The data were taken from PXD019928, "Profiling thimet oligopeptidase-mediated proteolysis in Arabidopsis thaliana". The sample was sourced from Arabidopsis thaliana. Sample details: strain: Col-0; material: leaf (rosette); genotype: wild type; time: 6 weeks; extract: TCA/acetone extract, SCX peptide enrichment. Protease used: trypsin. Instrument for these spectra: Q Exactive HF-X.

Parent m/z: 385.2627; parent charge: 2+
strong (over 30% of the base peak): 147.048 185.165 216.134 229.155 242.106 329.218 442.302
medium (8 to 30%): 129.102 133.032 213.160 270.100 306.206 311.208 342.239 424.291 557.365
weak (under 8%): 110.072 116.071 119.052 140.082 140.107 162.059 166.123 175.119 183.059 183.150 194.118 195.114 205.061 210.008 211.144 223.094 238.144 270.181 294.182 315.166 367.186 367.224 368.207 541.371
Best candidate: VLSKIPL (70%); something else (30%)
Neutral mass: 768.511 Da
Fragment ions: y2 +PL at 229.155 | y3 +I at 342.239 | y5 +SK at 557.365 | b2 +VL at 213.160 | b5 +SKI at 541.371 | y2-H2O at 211.144 | y5-H2O^2+ at 270.181 | a2 at 185.165 | internal LSK-H2O at 311.208 | internal LSK at 329.218 | internal LSKI at 442.302